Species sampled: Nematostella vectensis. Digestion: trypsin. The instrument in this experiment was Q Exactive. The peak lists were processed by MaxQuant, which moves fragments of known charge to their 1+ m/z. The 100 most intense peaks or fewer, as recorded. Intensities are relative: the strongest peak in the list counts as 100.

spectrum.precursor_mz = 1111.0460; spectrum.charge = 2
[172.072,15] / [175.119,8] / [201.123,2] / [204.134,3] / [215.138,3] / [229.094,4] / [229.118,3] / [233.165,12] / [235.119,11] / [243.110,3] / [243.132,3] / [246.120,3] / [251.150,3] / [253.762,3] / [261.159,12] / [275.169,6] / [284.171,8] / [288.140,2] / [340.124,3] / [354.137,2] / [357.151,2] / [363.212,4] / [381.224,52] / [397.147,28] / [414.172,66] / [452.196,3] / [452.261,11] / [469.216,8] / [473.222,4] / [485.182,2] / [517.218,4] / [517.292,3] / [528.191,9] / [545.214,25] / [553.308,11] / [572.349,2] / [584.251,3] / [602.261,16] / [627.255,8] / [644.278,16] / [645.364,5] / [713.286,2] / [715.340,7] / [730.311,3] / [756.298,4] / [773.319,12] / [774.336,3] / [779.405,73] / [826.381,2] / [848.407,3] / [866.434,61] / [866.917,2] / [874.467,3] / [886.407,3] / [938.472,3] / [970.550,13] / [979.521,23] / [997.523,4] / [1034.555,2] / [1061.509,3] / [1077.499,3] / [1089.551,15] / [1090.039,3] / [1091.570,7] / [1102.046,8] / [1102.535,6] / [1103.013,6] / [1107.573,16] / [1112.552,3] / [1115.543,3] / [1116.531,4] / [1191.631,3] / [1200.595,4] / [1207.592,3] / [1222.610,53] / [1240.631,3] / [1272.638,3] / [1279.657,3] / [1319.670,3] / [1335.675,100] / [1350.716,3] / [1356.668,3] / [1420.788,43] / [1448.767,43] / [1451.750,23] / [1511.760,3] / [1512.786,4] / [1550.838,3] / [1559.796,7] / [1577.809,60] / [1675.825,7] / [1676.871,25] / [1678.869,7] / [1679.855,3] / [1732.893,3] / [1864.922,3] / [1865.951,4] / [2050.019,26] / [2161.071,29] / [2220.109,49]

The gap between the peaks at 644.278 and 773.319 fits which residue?
They sit 129.041 apart, and that matches glutamate (E) (residue mass 129.043).

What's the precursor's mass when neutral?
Neutral mass = 2 × (m/z − 1.00728) = 2220.077 Da.

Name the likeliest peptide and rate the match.
[Carbamyl]-QGQGMVELLDQLSPETAPHK
Confidence: 0.90

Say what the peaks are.
ion	m/z
y2	284.171
y3	381.224
y4	452.261
y5	553.308
y7	779.405
y8	866.434
y9	979.521
y10	1107.573
y11	1222.610
y12	1335.675
y13	1448.767
y14	1577.809
y15	1676.871
y17	1864.922
y19	2050.019
b1	172.072
b2	229.094
b3	357.151
b4	414.172
b5	545.214
b6	644.278
b7	773.319
b8	886.407
y3-18	363.212
y10-18	1089.551
y14-18	1559.796
b3-17	340.124
b4-17	397.147
b5-17	528.191
b6-17	627.255
b7-17	756.298
a5	517.218
parent-18^2	1102.046
internal LS	201.123
internal EL-28	215.138
internal VE	229.118
internal PH	235.119
internal GQG	243.110
internal EL	243.132
internal GMV	288.140

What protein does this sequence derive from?
Ferrochelatase (NEMVEDRAFT_v1g186132, A7S629), residues 123 to 142 (other genes whose proteins hold it: 1).

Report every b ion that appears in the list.
b1, b2, b3, b4, b5, b6, b7 and b8.

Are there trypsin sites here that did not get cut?
None were missed.